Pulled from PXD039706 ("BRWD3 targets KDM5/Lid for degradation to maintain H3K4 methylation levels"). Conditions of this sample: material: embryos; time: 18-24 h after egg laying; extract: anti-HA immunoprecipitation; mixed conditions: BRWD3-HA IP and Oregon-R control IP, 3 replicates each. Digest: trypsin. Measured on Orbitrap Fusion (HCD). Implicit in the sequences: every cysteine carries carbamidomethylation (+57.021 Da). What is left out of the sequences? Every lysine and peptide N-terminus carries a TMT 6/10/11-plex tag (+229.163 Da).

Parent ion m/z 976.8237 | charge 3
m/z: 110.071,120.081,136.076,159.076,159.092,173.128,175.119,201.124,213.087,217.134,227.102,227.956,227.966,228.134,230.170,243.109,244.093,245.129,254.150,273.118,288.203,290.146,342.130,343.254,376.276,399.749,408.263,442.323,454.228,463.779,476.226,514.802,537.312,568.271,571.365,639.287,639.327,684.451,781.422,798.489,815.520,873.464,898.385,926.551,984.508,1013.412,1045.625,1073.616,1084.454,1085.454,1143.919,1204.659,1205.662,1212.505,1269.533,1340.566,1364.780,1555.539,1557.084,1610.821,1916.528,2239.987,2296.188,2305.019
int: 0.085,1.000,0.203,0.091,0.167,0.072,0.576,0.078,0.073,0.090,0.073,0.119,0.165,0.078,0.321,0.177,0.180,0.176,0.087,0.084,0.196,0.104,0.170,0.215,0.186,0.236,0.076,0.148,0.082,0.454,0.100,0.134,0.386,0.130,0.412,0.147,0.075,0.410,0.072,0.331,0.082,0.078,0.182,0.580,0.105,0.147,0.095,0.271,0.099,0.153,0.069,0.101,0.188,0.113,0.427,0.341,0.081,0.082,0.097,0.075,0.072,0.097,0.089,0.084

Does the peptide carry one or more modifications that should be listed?
No modifications to list.

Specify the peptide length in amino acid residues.
Peptide length = 24 residues.

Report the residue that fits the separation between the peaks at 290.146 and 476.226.
A residue mass of 186.079, that of tryptophan (W), matches the observed gap of 186.080.

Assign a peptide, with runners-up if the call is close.
IVEINQFMLGTLAGGAADCVYWDR (confidence 99%)

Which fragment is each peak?
m/z 120.08: imm. F
m/z 136.08: imm. Y
m/z 159.08: internal GT
m/z 159.09: imm. W
m/z 175.12: y1
m/z 228.13: internal IN
m/z 230.17: intact tag
m/z 243.11: internal NQ
m/z 273.12: y2-NH3
m/z 290.15: y2
m/z 343.25: b1
m/z 442.32: b2
m/z 476.23: y3
m/z 571.37: b3
m/z 639.29: y4
m/z 684.45: b4
m/z 798.49: b5
m/z 898.39: y6
m/z 926.55: b6
m/z 1013.41: y7
m/z 1045.63: a7
m/z 1073.62: b7
m/z 1084.45: y8
m/z 1204.66: b8
m/z 1212.51: y10
m/z 1269.53: y11
m/z 1340.57: y12

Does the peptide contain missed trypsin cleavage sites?
None.

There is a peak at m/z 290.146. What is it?
m/z 290.146 is due to y2, that is, the last 2 residues (DR), charge 1+.